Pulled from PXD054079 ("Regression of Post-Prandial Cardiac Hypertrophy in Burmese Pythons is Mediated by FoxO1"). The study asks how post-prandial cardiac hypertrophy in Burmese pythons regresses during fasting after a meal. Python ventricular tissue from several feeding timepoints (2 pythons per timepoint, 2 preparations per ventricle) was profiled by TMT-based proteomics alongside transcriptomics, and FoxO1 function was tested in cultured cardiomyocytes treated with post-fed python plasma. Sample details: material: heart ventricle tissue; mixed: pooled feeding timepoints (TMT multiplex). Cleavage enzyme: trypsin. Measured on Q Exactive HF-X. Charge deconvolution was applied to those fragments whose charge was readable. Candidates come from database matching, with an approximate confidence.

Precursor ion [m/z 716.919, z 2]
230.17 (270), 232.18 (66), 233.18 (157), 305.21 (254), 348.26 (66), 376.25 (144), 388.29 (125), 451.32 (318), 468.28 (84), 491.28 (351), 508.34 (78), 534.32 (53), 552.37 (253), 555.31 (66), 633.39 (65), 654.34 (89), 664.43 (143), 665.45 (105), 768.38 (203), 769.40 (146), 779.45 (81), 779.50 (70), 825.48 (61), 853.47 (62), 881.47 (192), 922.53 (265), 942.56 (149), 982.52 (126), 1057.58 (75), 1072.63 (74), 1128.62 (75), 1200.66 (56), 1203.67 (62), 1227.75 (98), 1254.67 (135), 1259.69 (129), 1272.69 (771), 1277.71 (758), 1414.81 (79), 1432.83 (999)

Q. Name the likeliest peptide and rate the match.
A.
- [TMTpro]-ADYNLTK[TMTpro] | 0.99

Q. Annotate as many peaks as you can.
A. 1432.83 is precursor, 491.28 is b2, 451.32 is y1, 305.21 is intact tag, 552.37 is y2, 768.38 is b4, 881.47 is b5, 942.56 is y5, 376.25 is b1, 982.52 is b6, 665.45 is y3, 654.34 is b3, 1057.58 is y6, 779.50 is y4, 348.26 is a1, 853.47 is a5

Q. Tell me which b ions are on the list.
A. b1, b2, b3, b4, b5 and b6.

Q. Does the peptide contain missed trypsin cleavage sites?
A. The peptide contains none.